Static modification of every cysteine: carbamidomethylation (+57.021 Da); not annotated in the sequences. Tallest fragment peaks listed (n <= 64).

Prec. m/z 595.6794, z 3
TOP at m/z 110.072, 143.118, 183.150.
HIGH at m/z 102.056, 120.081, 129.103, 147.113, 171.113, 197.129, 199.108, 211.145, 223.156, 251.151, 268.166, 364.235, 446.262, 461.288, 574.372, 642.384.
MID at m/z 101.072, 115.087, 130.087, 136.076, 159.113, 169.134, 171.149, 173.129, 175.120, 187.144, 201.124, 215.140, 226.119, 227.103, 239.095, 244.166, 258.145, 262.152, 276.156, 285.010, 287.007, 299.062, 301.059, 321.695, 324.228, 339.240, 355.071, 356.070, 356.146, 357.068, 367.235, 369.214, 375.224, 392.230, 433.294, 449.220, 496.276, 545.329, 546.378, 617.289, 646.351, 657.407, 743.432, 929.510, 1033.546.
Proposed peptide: PILHIPEELTPVAVEK
Conf.: 0.99
Modifications: none; Molecular formula: C83H137N19O24; Monoisotopic mass: 1784.0084 Da; Matched intensity: 53%; Bond coverage: 12 of 15; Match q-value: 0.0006; From protein: Carboxylic ester hydrolase (LOC100050685, A0A9L0SFT5); Position in protein: 373-388; Species: Equus caballus; Termini: one end was not made by the enzyme
Explained peaks: 102.06 [immonium E]; 110.07 [immonium H]; 129.10 [y1-H2O]; 130.09 [y1-NH3]; 147.11 [y1]; 183.15 [a2]; 211.15 [b2]; 258.15 [y2-H2O]; 268.17 [internal-PVA]; 276.16 [y2]; 321.70 [y6^2+]; 324.23 [b3]; 356.15 [internal-PEE]; 364.24 [internal-ILH]; 367.24 [internal-PVAV]; 369.21 [internal-TPVA]; 375.22 [y3]; 433.29 [a4]; 446.26 [y4]; 461.29 [b4]; 496.28 [internal-PVAVE]; 545.33 [y5]; 546.38 [a5]; 574.37 [b5]; 642.38 [y6]; 743.43 [y7]; 929.51 [b8]

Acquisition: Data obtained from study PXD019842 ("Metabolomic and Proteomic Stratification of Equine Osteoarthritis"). Organism(s): Equus caballus. Proteins were proteolysed with trypsin. Mass spectrometer: Q Exactive.